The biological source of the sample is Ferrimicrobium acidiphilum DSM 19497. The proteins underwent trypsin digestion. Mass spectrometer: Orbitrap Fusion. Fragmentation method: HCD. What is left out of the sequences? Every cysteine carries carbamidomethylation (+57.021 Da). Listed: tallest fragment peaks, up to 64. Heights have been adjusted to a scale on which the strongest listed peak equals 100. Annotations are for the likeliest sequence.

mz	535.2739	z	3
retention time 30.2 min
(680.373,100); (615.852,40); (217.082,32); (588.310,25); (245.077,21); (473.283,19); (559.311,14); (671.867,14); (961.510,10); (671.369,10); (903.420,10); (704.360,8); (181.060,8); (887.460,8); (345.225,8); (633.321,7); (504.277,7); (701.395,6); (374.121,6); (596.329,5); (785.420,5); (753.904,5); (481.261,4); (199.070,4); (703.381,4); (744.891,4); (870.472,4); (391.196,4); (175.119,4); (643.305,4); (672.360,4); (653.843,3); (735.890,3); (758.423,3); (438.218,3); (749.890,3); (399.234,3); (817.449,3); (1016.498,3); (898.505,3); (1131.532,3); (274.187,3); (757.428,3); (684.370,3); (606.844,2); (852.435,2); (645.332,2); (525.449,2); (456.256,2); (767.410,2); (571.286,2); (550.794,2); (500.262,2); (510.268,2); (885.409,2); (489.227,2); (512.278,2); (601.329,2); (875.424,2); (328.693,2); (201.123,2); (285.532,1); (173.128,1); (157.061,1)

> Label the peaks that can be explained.
175.119 (y1+ +R), 274.187 (y2+ +V), 345.225 (y3+ +A), 473.283 (y4+ +Q), 588.310 (y5+ +D), 701.395 (y6+ +L), 961.510 (y8+ +PY), 481.261 (y8++), 559.311 (y9++ +R), 615.852 (y10++ +L), 680.373 (y11++ +E), 744.891 (y12++ +E), 245.077 (b2+ +DE), 374.121 (b3+ +E), 643.305 (b5+ +LR), 903.420 (b7+ +PY), 1016.498 (b8+ +L), 1131.532 (b9+ +D), 456.256 (y4-NH3+), 571.286 (y5-NH3+), 684.370 (y6-NH3+), 550.794 (y9-NH3++), 606.844 (y10-H2O++), 671.369 (y11-H2O++), 735.890 (y12-H2O++), 885.409 (b7-H2O+), 217.082 (a2+), 875.424 (a7+), 399.234 (internal ELR), 671.867 (y11-H2O++ iso1)

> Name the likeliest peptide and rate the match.
DEELRPYLDQAVR (high, 99%)
Further peaks fit a co-eluting peptide: IDREAVTLAELSER [z=3] - 391.196 (y3+), 504.277 (y4+), 633.321 (y5+), 704.360 (y6+), 785.420 (b7+), 898.505 (b8+)